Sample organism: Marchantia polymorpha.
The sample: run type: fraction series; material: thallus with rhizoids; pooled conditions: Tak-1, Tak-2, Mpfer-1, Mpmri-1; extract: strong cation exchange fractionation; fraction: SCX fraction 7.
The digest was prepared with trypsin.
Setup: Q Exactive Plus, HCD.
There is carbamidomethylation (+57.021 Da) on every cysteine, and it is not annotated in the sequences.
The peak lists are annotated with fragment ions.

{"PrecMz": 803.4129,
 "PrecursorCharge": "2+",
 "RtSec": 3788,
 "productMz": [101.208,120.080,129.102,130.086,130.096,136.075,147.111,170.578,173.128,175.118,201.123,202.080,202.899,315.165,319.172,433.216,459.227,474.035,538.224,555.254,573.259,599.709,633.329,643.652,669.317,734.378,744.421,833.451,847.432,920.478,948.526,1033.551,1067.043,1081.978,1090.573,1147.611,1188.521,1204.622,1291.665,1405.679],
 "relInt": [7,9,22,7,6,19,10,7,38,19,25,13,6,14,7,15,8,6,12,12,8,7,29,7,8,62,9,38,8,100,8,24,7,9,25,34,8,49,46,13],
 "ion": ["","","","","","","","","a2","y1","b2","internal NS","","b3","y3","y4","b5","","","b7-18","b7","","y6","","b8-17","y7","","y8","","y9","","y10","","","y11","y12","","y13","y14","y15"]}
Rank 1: SLNSGGGLSVTSLNGSR
Confidence in the match: near certain, 99%
Also possible: none
Theoretical neutral mass: 1604.8118 Da
Error: -0.4 ppm
Matched intensity: 77%
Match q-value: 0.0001